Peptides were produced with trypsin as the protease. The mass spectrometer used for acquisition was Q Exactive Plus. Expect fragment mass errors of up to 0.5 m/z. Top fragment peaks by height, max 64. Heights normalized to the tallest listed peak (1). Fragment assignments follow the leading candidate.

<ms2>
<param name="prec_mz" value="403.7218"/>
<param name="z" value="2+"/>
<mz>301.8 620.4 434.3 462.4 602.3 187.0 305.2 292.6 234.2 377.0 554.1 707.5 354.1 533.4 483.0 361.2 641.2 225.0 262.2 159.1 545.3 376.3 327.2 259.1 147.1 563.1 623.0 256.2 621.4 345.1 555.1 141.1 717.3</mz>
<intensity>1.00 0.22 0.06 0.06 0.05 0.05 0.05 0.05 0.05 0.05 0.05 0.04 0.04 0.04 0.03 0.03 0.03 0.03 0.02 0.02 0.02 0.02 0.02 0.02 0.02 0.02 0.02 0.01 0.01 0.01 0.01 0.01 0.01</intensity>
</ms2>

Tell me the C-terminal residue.
R, that is, arginine.

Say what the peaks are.
- y2 +SR, 262.2
- y3 +V, 361.2
- y4 +T, 462.4
- y5 +A, 533.4
- y6 +S, 620.4
- y7 +S, 707.5
- b6, 545.3
- y6-H2O, 602.3
- y6-H2O(2+), 301.8
- a2, 159.1
- y6 isotope, 621.4

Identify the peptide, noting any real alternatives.
VSSATVSR, probability 99%

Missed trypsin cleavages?
Zero missed sites.

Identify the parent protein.
HTH-type transcriptional repressor MelR (melR, O34829), residues 13 to 20.

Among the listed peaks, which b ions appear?
b6.